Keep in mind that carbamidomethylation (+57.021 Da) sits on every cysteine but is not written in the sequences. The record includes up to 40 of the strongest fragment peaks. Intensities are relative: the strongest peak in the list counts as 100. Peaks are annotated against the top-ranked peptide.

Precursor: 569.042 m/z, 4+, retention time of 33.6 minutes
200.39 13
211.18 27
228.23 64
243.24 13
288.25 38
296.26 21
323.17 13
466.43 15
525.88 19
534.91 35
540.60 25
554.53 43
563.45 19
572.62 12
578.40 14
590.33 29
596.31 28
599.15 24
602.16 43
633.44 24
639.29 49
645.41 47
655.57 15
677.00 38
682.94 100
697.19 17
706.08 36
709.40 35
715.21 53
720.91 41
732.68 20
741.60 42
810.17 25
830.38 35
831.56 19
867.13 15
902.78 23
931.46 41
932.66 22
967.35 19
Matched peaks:
- 288.25: y2
- 554.53: y4
- 830.38: y6
- 931.46: y7
- 466.43: y7++
- 534.91: y8++
- 563.45: y9++
- 599.15: y10++
- 655.57: y11++
- 706.08: y12++
- 741.60: y13++
- 810.17: y14++
- 540.60: y14+++
- 867.13: y15++
- 578.40: y15+++
- 902.78: y16++
- 602.16: y16+++
- 967.35: y17++
- 645.41: y17+++
- 682.94: y18+++
- 720.91: y19+++
- 228.23: b2
- 211.18: b2-NH3
- 323.17: b3-H2O
- 831.56: y6 M+1
ID: LNLEANHATLAGHTFEHELR
Confidence in the match: very high, 99%
Monoisotopic mass: 2272.1349 Da | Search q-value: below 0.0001 | From protein: Xylose isomerase (xylA, P0CI80) | Species: Bacillus subtilis | Neutral mass: 2272.139 Da | Residues whose order the peaks leave open: F15-E16, H17-E18, L19-R20

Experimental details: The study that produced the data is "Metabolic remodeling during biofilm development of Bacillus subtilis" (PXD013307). The specimen is from Bacillus subtilis subsp. subtilis NCIB 3610 = ATCC 6051 = DSM 10. The sample: strain: NCIB 3610; material: pellicle biofilm cells; time: 32 h. Digestion protease: trypsin. Fragmentation by HCD. Fragment masses are of low resolution, good to about 0.5 m/z.